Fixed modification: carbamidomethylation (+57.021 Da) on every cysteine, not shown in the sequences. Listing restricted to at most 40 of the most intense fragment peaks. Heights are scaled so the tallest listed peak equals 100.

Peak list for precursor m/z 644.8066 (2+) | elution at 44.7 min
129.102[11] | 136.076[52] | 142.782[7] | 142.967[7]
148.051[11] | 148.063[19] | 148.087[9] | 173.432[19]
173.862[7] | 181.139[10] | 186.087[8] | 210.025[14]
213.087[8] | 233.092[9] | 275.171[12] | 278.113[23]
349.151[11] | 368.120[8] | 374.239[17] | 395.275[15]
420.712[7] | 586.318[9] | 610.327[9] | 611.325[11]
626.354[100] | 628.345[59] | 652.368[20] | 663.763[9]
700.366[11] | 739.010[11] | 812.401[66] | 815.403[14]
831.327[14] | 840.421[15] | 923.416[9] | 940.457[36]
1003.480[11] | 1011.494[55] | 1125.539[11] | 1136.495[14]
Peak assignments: 181.139: y1; 395.275: y3; 652.368: y5; 812.401: y6; 940.457: y7; 1011.494: y8; 1125.539: y9; 278.113: b2; 349.151: b3; 186.087: int. NA; 136.076: imm. Y
Proposed sequence: YNAQCQETIR(+6)
Probability: 0.99
Molecular formula: C46[13C]6H83N17O19S | Calculated mass: 1287.5973 Da | Explained intensity: 40% | Organism: Homo sapiens | Measured neutral mass: 1287.599 Da | Order not fixed by the main ion series: Q6-E7, T8-I9

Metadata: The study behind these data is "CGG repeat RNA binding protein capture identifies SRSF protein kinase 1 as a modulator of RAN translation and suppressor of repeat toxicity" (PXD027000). Source species: Homo sapiens. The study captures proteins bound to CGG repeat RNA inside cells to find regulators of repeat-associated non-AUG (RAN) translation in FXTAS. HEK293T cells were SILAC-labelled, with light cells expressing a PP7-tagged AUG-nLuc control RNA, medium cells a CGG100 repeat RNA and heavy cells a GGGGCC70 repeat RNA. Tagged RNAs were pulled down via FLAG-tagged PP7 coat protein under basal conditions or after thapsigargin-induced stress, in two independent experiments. Experimental condition: strain: HEK293T; material: cells; extract: FLAG pull-down of PP7-tagged RNA. Digestion was done with trypsin. Precursors were fragmented using HCD; instrument: Orbitrap Fusion.